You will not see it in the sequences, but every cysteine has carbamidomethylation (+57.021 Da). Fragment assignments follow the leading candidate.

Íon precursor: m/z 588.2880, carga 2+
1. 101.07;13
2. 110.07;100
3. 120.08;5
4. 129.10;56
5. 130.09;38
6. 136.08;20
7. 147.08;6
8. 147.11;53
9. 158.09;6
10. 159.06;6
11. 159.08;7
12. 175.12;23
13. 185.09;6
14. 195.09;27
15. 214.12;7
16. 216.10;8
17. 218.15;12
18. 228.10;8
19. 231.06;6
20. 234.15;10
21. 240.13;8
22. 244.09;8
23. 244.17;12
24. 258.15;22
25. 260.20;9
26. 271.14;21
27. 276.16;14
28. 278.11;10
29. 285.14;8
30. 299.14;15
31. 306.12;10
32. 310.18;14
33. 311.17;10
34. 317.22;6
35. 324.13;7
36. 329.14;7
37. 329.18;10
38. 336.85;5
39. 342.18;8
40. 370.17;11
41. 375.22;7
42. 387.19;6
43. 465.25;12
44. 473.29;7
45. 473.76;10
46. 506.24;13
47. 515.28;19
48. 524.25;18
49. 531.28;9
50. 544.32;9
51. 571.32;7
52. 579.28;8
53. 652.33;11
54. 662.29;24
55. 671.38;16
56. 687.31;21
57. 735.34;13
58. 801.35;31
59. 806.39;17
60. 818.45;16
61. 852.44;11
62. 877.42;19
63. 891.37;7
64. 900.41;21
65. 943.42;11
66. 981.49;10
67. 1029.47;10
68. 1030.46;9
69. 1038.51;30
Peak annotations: 110.07 -> H immonium, 129.10 -> y1-H2O, 130.09 -> y1-NH3, 136.08 -> Y immonium, 147.11 -> y1, 195.09 -> b2, 214.12 -> int NV, 258.15 -> y2-H2O, 276.16 -> y2, 278.11 -> int YN, 306.12 -> b3-H2O, 324.13 -> b3, 375.22 -> y3, 506.24 -> b5-H2O, 524.25 -> b5, 579.28 -> prec-H2O++, 652.33 -> y5, 687.31 -> b6, 801.35 -> b7, 852.44 -> y7, 900.41 -> b8, 981.49 -> y8, 1029.47 -> b9, 1038.51 -> y9
Match: HGESIYNVEK
Conf.: 99%
Mass error: -0.3 ppm
Residues the ladder does not order: S4-I5

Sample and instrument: Peptides were produced with trypsin as the protease. Fragment ions were generated by HCD.